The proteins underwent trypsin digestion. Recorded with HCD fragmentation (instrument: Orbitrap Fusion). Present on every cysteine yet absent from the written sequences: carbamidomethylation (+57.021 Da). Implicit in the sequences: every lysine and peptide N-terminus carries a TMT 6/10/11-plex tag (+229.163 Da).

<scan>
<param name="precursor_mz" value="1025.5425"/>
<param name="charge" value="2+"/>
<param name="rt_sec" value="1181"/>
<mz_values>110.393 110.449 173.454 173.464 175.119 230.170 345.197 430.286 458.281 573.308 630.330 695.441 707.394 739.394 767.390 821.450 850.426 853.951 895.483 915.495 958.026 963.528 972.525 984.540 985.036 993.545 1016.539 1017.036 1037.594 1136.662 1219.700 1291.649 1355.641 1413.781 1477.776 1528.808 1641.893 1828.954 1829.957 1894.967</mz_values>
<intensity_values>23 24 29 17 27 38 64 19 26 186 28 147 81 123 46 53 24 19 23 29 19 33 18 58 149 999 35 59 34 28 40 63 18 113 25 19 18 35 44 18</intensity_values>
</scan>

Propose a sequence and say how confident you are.
1. DIDGHM(+15.99)VNLDKYR: 99%

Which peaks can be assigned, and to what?
993.545 p-64(2+); 573.308 b3; 695.441 y3; 739.394 y10(2+); 1413.781 y10-64; 707.394 y10-64(2+); 345.197 b1; 1291.649 b10-64; 1017.036 p-17(2+); 767.390 b5; 1219.700 y8-64; 230.170 intact tag; 1016.539 p-18(2+); 1037.594 y6; 630.330 b4; 1136.662 y7; 175.119 y1; 458.281 b2; 1477.776 y10; 850.426 b6-64; 1528.808 y11-64; 430.286 a2; 1641.893 y12-64; 1355.641 b10

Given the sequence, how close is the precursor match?
The deviation from the calculated m/z of 1025.5432 is -0.7 ppm.